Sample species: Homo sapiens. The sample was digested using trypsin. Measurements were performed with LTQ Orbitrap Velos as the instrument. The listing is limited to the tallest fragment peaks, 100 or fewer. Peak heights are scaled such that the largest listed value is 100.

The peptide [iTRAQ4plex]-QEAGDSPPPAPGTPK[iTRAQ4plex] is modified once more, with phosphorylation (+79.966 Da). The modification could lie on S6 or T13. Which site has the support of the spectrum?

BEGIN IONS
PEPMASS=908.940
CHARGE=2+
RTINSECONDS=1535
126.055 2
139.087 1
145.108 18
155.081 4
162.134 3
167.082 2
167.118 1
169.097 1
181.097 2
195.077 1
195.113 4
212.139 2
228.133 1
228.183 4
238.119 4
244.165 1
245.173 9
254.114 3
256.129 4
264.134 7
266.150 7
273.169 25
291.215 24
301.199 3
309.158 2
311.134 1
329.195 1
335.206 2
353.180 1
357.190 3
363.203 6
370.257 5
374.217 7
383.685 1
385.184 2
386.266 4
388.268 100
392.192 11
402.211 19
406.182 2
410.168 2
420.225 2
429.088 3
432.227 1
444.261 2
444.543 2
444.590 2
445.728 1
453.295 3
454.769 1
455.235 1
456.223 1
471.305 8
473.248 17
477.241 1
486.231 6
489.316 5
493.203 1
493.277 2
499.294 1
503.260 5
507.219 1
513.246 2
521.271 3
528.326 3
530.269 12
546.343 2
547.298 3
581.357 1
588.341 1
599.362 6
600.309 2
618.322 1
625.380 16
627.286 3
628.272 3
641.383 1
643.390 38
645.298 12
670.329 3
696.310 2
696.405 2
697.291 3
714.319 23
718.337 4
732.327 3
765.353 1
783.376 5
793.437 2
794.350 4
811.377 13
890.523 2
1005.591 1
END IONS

S6 is the site: [iTRAQ4plex]-QEAGDS[Phospho]PPPAPGTPK[iTRAQ4plex]. There is a fit between y3 at 489.316, y4 at 546.343 and y5 at 643.390 and S6, and none between y3 at 489.316, y4 at 546.343 and y5 at 643.390 and T13.

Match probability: 0.99
Assignments:
155.081 → int(PG)
167.118 → int(PP-28)
169.097 → int(PA)
195.113 → int(PP)
238.119 → int(PGT-18)
245.173 → a1
256.129 → int(PGT)
266.150 → int(PPA)
273.169 → b1
291.215 → y1
353.180 → int(PGTP)
363.203 → int(PPPA)
370.257 → y2-18
374.217 → a2
385.184 → b2-17
388.268 → y2
402.211 → b2
420.225 → int(PPAPG)
454.769 → y8^2+
455.235 → b3-18
456.223 → b3-17
471.305 → y3-18
473.248 → b3
489.316 → y3
513.246 → b4-17
521.271 → int(PPAPGT)
528.326 → y4-18
530.269 → b4
546.343 → y4
625.380 → y5-18
627.286 → b5-18
628.272 → b5-17
643.390 → y5
645.298 → b5
714.319 → b6-98
811.377 → b7-98
890.523 → y8-18
1005.591 → y9